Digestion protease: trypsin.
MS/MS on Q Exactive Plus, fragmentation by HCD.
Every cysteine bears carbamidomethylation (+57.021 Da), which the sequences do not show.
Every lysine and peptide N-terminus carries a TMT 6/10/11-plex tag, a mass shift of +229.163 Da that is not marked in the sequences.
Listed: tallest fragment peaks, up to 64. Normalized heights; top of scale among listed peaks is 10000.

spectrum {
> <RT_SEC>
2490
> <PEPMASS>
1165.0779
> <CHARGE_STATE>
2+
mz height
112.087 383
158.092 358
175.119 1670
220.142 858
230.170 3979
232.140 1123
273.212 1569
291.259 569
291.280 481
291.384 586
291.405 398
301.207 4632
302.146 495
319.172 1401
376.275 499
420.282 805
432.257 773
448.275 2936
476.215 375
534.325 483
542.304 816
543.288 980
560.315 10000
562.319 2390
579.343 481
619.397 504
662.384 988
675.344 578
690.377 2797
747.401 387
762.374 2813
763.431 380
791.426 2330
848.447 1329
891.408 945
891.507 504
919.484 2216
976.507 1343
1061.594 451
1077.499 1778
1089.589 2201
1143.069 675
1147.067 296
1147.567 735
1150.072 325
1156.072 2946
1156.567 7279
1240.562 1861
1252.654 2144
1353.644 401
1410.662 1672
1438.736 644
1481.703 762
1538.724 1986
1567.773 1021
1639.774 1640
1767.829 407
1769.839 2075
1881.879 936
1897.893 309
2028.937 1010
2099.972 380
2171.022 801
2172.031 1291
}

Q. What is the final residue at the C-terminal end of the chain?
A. R (arginine).

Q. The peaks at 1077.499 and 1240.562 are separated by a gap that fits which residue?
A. The two peaks differ by 163.063; this matches tyrosine (Y), residue mass 163.063.

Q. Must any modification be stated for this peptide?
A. No.

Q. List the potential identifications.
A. AFNQTGAGLYWESDQLSGR, 99%

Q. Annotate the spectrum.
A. 112.087 is R-NH3 immonium; 158.092 is y1-NH3; 175.119 is y1; 230.170 is tag ion; 232.140 is y2; 273.212 is a1; 301.207 is b1; 302.146 is y3-NH3; 319.172 is y3; 420.282 is a2; 432.257 is y4; 448.275 is b2; 534.325 is a3; 542.304 is y5-H2O; 543.288 is y5-NH3; 560.315 is y5; 562.319 is b3; 662.384 is a4; 675.344 is y6; 690.377 is b4; 762.374 is y7; 763.431 is a5; 791.426 is b5; 848.447 is b6; 919.484 is b7; 976.507 is b8; 1061.594 is a9; 1077.499 is y9; 1089.589 is b9; 1156.072 is parent-H2O++; 1156.567 is parent-NH3++; 1240.562 is y10; 1252.654 is b10; 1353.644 is y11; 1410.662 is y12; 1438.736 is b11; 1481.703 is y13; 1538.724 is y14; 1567.773 is b12; 1639.774 is y15; 1767.829 is y16; 1769.839 is b14; 1881.879 is y17; 1897.893 is b15; 2028.937 is y18

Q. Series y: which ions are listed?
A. y1, y2, y3, y4, y5, y6, y7, y9, y10, y11, y12, y13, y14, y15, y16, y17 and y18.